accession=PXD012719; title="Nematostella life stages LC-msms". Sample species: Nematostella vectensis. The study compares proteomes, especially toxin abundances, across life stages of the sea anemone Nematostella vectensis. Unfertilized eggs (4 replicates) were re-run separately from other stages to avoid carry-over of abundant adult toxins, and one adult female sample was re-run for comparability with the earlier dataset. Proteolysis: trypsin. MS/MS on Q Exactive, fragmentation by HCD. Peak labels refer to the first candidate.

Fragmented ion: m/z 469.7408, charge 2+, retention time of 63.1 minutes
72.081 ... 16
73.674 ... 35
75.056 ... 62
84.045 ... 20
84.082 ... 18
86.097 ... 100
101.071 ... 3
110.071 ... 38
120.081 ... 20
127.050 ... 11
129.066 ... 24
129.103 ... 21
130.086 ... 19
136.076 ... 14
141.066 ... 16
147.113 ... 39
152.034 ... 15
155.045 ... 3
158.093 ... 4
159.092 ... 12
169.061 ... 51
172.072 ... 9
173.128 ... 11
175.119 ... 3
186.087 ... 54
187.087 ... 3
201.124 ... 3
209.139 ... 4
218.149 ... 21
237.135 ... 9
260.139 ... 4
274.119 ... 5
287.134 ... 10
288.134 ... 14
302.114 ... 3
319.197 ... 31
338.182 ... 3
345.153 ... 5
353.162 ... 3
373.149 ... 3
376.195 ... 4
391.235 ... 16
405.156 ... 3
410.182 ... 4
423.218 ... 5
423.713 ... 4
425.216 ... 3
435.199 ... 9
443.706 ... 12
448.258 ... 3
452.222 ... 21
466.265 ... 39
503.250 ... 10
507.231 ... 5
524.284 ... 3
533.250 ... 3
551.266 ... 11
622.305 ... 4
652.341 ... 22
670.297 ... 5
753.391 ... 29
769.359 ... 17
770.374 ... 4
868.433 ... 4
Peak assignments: 147.113: y1 +K | 218.149: y2 +A | 319.197: y3 +T | 466.265: y4 +F | 652.341: y5 +W | 753.391: y6 +T | 186.087: b2 +GQ | 287.134: b3 +T | 129.103: y1-H2O | 130.086: y1-NH3 | 201.124: y2-NH3 | 448.258: y4-H2O | 169.061: b2-NH3 | 158.093: a2 | 435.199: int(TWF) | 84.045: imm Q-NH3 | 84.082: imm K-NH3 | 101.071: imm Q | 120.081: imm F | 159.092: imm W
Potential peptides: {"GQTWFTAK": "very high"}
Mods: none; Calculated monoisotopic mass: 937.4658 Da; Precursor mass error: +1.4 ppm; Share of listed intensity explained: 44%; Cleavages seen: 6 of 7; Protein match: 3-keto-disaccharide hydrolase domain-containing protein (NEMVEDRAFT_v1g246689, A7SQ30); Species: Nematostella vectensis; Order taken from the database: G1-Q2